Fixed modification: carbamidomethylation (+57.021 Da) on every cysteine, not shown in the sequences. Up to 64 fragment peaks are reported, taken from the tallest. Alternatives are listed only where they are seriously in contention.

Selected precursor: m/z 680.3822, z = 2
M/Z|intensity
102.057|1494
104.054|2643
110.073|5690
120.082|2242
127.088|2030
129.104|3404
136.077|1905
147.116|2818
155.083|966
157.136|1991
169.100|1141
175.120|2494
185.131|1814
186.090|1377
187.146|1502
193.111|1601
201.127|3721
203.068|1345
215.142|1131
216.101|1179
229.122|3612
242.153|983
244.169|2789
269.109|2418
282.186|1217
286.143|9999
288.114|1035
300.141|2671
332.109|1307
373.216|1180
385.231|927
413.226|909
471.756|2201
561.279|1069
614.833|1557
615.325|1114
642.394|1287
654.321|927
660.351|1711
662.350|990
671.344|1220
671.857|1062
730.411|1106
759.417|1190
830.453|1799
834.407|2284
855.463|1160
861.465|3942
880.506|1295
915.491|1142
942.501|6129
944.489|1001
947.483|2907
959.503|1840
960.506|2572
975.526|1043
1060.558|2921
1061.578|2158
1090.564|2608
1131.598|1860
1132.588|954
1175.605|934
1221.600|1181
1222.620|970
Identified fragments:
147.12 y1
861.47 y7
960.51 y8
1061.58 y9
1175.61 y10
185.13 b2
129.10 y1-H2O
942.50 y8-H2O
471.76 y8-H2O++
614.83 y11-H2O++
615.33 y11-NH3++
157.14 a2
671.86 parent-NH3++
102.06 imm(E)
Matches:
- LANTVTEEILEK: low

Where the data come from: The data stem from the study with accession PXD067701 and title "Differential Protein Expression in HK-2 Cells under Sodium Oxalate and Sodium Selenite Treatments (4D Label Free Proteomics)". Taxonomy: Homo sapiens. Conditions of this sample: strain: HK-2; material: cells. Digestion: trypsin. The instrument in this experiment was Q Exactive; ions were fragmented by HCD.